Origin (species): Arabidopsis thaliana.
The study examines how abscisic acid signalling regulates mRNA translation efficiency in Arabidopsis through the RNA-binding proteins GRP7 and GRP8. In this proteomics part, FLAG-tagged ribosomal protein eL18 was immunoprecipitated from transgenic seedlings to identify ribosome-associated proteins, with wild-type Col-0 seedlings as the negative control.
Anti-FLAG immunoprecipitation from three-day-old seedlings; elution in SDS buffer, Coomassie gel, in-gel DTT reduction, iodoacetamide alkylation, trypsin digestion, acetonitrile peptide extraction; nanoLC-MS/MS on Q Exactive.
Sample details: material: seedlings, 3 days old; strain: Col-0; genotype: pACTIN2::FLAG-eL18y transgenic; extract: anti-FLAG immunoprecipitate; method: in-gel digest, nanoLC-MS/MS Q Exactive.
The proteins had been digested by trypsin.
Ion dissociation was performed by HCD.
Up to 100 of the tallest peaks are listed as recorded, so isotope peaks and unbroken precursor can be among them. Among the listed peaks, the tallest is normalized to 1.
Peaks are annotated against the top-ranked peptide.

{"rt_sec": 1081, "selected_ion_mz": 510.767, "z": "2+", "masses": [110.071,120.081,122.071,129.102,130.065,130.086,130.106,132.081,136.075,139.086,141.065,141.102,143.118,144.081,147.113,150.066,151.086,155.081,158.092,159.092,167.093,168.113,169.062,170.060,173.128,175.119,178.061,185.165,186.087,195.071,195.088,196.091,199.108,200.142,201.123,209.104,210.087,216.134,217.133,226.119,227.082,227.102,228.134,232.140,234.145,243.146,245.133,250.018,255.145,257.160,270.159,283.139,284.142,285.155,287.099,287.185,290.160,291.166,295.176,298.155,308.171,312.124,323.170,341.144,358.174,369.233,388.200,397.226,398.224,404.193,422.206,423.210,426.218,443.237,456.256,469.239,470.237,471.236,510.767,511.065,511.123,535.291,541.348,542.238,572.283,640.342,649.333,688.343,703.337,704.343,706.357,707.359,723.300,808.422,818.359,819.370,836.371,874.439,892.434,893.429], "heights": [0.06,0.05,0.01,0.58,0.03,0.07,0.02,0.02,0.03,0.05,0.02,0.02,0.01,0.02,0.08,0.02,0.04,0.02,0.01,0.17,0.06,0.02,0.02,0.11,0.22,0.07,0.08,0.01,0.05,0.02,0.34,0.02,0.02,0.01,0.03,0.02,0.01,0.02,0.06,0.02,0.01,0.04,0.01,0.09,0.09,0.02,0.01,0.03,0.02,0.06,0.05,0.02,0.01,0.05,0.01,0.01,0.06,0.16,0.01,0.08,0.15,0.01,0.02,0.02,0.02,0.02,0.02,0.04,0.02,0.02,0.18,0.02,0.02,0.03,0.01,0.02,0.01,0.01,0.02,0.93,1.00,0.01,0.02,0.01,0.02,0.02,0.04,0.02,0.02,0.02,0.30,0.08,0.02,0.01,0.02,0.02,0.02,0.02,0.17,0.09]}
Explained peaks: y1-H2O 129.102 | y1-NH3 130.086 | y1-H2O M+1 130.106 | y1 147.113 | imm. W 159.092 | y2-H2O 216.134 | int(GGI) 228.134 | y2 234.145 | int(GGGI) 285.155 | a2 287.185 | y3 291.166 | b2-NH3 298.155 | y4-H2O 404.193 | y4 422.206 | y4 M+1 423.210 | precursor++ 510.767 | y5 535.291 | y7 649.333 | y8-H2O 688.343 | y8 706.357 | y8 M+1 707.359 | y9 892.434 | y9 M+1 893.429
Assignment: KWGGGIMGSK
Estimated confidence: 99%
Modified residues: none
Elemental formula: C45H73N13O12S
Calculated mass: 1019.5222 Da
Intensity explained: 33%
Bond coverage: 8 of 9
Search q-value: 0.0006
Order not fixed by the main ion series: none